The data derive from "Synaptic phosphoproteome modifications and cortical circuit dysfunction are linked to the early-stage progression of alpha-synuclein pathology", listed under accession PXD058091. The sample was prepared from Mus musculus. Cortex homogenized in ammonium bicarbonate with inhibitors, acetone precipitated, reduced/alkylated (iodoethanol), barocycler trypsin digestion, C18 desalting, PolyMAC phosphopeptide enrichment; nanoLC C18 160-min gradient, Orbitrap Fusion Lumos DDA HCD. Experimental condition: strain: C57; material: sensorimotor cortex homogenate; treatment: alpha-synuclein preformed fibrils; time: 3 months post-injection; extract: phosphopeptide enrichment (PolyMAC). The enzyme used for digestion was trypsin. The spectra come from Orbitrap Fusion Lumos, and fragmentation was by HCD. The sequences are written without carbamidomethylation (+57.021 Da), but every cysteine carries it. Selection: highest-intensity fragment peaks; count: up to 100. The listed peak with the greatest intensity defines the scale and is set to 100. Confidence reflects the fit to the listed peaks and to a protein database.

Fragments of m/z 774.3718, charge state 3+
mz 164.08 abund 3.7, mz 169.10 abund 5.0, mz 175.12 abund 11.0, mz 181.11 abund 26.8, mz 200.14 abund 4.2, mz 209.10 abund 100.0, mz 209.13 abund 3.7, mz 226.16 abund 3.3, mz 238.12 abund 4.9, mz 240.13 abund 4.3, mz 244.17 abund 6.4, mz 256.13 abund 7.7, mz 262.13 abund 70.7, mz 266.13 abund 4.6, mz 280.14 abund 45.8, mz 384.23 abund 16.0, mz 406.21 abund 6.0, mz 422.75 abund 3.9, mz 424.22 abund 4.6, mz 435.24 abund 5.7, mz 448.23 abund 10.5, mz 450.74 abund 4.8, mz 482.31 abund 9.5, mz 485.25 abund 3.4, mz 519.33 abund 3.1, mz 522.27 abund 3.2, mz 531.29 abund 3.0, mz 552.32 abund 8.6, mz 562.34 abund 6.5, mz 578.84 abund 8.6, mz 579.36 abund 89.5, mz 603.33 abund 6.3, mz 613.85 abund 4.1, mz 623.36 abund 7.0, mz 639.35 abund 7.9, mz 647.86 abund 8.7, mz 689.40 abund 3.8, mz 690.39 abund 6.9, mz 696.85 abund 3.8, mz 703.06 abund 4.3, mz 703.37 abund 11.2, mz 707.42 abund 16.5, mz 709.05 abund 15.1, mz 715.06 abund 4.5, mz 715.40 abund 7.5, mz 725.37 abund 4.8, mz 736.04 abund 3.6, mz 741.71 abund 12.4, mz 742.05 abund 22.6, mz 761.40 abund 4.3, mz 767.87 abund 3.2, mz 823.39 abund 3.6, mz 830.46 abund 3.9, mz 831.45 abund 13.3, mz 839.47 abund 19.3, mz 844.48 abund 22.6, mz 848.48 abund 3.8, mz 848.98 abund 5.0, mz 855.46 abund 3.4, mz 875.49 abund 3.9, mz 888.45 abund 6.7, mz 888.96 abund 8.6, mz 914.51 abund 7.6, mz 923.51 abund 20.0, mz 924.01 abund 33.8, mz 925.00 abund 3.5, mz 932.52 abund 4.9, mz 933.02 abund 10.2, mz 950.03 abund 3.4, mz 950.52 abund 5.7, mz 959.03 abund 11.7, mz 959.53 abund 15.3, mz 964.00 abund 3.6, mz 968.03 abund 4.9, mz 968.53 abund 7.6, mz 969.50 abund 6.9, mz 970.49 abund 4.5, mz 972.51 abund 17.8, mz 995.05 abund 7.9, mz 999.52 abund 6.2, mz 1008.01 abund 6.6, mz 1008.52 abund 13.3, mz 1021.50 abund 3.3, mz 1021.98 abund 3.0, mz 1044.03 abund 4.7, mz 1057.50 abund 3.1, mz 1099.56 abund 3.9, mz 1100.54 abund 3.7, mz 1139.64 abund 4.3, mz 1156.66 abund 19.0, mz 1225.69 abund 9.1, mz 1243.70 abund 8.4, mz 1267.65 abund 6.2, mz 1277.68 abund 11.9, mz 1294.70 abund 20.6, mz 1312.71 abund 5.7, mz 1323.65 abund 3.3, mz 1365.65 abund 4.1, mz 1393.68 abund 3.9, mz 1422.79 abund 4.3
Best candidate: HAAPAPSAKS(ph)S(ph)PSKHQPPPIR (0.65); HAAPAPS(ph)AKSS(ph)PSKHQPPPIR (0.30); HAAPAPS(ph)AKS(ph)SPSKHQPPPIR (0.05)
Measured neutral mass: 2320.094 Da
Peak annotations, taking the likeliest candidate:
169.10	int. AP
175.12	y1
181.11	a2
200.14	int. AK
209.10	b2
238.12	int. APS-H2O
240.13	int. AAP
256.13	int. APS
262.13	b3-H2O
266.13	int. HQ
280.14	b3
384.23	int. PSAK
422.75	y7++
424.22	int. PAPSA
448.23	b5
450.74	b10-H3PO4++
482.31	y4
552.32	int. PAPSAK
562.34	y5-NH3
578.84	y10++
579.36	y5
690.39	y6-NH3
696.85	y12-H3PO4++
707.42	y6
741.71	prec-H3PO4+++
742.05	prec-H3PO4+++ isotope
831.45	b9
844.48	y7
888.45	y16-H3PO4++
888.96	y16-H3PO4++ isotope
972.51	y18-H3PO4++
1008.01	y19-H3PO4++
1021.50	y18++
1139.64	y10-NH3
1156.66	y10
1225.69	y11-H3PO4
1323.65	y11